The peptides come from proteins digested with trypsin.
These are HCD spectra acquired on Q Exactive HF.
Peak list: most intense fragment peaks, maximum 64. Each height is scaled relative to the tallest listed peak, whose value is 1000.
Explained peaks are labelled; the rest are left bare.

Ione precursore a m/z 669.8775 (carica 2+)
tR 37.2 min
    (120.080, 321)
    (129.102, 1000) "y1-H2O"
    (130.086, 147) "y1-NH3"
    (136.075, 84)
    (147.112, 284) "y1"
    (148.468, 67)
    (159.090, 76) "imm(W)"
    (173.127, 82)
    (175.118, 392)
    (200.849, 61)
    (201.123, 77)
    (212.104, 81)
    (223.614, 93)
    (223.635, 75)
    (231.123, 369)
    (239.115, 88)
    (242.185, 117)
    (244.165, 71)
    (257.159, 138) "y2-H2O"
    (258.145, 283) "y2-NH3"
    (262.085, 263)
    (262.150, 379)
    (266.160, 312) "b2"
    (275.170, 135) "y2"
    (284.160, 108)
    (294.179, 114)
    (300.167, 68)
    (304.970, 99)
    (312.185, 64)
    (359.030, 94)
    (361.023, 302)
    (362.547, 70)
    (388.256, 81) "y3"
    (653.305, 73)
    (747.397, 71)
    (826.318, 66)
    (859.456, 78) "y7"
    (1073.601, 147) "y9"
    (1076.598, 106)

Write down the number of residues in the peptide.
It contains 11 residues.

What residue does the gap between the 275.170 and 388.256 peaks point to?
A gap of 113.086 fits leucine or isoleucine (L/I), residue mass 113.084.

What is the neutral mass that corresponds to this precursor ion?
Using (m/z − 1.00728) × 2, the mass is 1337.740 Da.

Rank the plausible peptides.
KHTLGEVWIQK [almost certain, 99%]

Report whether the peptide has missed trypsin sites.
missed=1; after K1.